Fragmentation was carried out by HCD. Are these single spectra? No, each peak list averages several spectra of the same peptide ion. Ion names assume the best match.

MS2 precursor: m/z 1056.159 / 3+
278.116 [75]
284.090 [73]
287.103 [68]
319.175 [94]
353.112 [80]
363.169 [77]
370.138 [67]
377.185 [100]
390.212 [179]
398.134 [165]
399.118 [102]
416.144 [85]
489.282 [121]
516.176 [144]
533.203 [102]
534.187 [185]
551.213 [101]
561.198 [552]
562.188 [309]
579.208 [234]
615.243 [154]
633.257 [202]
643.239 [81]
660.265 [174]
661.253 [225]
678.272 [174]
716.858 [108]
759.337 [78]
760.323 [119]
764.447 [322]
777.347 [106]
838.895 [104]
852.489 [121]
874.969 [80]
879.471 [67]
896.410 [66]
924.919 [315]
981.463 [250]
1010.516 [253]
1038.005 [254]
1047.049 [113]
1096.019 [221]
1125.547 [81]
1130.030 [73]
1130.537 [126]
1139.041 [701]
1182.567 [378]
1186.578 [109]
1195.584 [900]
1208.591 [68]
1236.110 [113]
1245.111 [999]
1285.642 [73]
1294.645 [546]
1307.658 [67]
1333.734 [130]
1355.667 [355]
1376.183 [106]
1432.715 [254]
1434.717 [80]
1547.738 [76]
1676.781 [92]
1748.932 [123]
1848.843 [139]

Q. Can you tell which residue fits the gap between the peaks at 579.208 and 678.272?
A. Gap of 99.064 observed, consistent with residue mass 99.068 for valine (V).

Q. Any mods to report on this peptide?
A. Negative.

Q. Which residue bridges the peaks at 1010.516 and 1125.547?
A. Observed difference: 115.031. Matching residue: aspartate (D). Residue mass: 115.027.

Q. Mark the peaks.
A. {"319.175": "y3 +GSR", "390.212": "y4 +A", "489.282": "y5 +V", "764.447": "y7 +FK", "879.471": "y8 +D", "1010.516": "y9 +M", "1125.547": "y10 +D", "1182.567": "y11 +G", "1432.715": "y13 +HL", "716.858": "y13++", "1547.738": "y14 +D", "1676.781": "y15 +E", "838.895": "y15++", "896.410": "y16++ +D", "1848.843": "y17 +G", "924.919": "y17++", "981.463": "y18++ +L", "1038.005": "y19++ +I", "1139.041": "y21++ +SD", "1195.584": "y22++ +L", "1245.111": "y23++ +V", "1294.645": "y24++ +V", "1376.183": "y25++ +Y", "416.144": "b4", "579.208": "b5 +Y", "678.272": "b6 +V", "777.347": "b7 +V", "1130.030": "y21-H2O++", "1186.578": "y22-H2O++", "1236.110": "y23-H2O++", "1285.642": "y24-H2O++", "284.090": "b3-H2O", "398.134": "b4-H2O", "399.118": "b4-NH3", "561.198": "b5-H2O", "660.265": "b6-H2O", "661.253": "b6-NH3", "759.337": "b7-H2O", "760.323": "b7-NH3", "551.213": "a5", "278.116": "int(NY)", "287.103": "int(GDN)", "377.185": "int(NYV)", "1130.537": "y21-H2O++ isotope"}

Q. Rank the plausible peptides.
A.
1. EGDNYVVLSDILGDEDHLGDMDFKVAGSR | 0.99

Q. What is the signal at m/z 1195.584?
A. m/z 1195.584, ion y22++, the last 22 residues (LSDILGDEDHLGDMDFKVAGSR), charge 2+.

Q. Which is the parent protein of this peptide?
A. Polyribonucleotide nucleotidyltransferase (pnp, P05055), residues 471 to 499.